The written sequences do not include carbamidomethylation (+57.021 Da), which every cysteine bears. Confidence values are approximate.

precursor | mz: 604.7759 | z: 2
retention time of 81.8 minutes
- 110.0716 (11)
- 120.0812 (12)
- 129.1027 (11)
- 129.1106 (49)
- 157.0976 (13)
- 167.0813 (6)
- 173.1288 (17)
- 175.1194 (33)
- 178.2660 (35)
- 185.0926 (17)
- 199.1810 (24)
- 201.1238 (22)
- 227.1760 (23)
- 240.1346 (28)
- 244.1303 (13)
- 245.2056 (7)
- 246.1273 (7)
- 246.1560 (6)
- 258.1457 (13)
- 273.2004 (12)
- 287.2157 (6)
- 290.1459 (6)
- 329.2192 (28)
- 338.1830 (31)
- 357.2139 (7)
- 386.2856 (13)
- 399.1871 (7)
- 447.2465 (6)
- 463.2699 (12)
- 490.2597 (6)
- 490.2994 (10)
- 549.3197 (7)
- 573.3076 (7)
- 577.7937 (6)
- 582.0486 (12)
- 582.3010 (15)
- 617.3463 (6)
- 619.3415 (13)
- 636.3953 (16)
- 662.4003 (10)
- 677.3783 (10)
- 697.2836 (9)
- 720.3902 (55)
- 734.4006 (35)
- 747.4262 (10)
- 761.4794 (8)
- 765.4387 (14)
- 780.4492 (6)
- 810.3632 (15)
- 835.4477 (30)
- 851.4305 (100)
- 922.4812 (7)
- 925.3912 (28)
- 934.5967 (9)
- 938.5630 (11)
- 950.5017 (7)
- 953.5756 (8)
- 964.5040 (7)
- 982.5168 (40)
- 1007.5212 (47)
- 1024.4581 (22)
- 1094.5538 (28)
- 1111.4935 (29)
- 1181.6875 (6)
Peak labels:
m/z 175.1194: y1 +R
m/z 338.1830: y2 +Y
m/z 697.2836: y5 +EDD
m/z 810.3632: y6 +L
m/z 925.3912: y7 +D
m/z 1024.4581: y8 +V
m/z 1111.4935: y9 +S
m/z 185.0926: b2 +PS
m/z 399.1871: b4 +VD
m/z 167.0813: b2-H2O
m/z 157.0976: a2
Hits: {"PSVDLEDDYR": "almost certain"}
Chemical formula: C51H77N13O21 | Monoisotopic mass: 1207.5357 Da | Cleavages seen: 7 of 9 | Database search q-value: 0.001 | Protein match: DNA replication and repair protein RecF (recF, Q2KDX0) | Location: 239-248 | Taxon: Rhizobium etli | Residues whose order the peaks leave open: E6-D8

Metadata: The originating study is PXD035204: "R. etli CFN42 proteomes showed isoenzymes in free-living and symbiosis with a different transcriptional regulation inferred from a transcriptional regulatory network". Derived from Rhizobium etli CFN 42. Comparative proteomics of Rhizobium etli CFN42 grown free-living for 6 h in ammonium-succinate minimal medium versus bacteroids isolated from Phaseolus vulgaris nodules at 18 days post-inoculation. Protein profiles were used to identify condition-specific isoenzymes and to infer transcriptional regulatory networks for each state. Cells lysed in urea/CHAPS, reduced, alkylated with IAA, ethanol-precipitated, lysines chemically acetylated, trypsin-digested, SDC removed; nano-LC-MS/MS on Orbitrap, MaxQuant label-free identification. Conditions of this sample: strain: CFN42; material: free-living cells; setting: free-living culture; time: 6 h growth; medium: minimal medium with ammonium chloride and succinate. Digestion: trypsin. These are HCD spectra acquired on LTQ.